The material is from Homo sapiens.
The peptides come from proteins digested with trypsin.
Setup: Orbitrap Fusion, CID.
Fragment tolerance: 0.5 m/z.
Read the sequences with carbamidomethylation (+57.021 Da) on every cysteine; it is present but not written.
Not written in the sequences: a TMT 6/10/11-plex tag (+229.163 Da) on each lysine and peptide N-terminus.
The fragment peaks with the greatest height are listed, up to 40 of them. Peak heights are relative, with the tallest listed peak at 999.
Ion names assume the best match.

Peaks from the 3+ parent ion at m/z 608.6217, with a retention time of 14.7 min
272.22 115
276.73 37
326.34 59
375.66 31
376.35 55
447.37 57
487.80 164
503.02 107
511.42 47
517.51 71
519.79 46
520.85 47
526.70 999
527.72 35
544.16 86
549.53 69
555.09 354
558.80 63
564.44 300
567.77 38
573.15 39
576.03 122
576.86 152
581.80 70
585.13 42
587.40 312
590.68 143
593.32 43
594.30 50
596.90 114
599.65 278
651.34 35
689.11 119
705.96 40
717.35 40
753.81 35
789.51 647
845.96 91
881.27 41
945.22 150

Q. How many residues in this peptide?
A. Its length is 14 residues.

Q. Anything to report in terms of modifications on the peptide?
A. No, nothing to report.

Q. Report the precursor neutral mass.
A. Applying (m/z − 1.00728) × 3 yields 1822.843 Da.

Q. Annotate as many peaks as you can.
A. 587.40 -> y10 2+, 651.34 -> b4, 326.34 -> b4 2+, 519.79 -> b7 2+ +VCQ, 753.81 -> b11 2+, 503.02 -> b11 3+, 789.51 -> b12 2+ +A, 526.70 -> b12 3+, 845.96 -> b13 2+ +I, 564.44 -> b13 3+

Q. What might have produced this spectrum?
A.
#1 NHAVVCQGCHNAID 99%

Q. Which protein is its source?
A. Testin (TES, Q9UGI8), residues 356 to 369.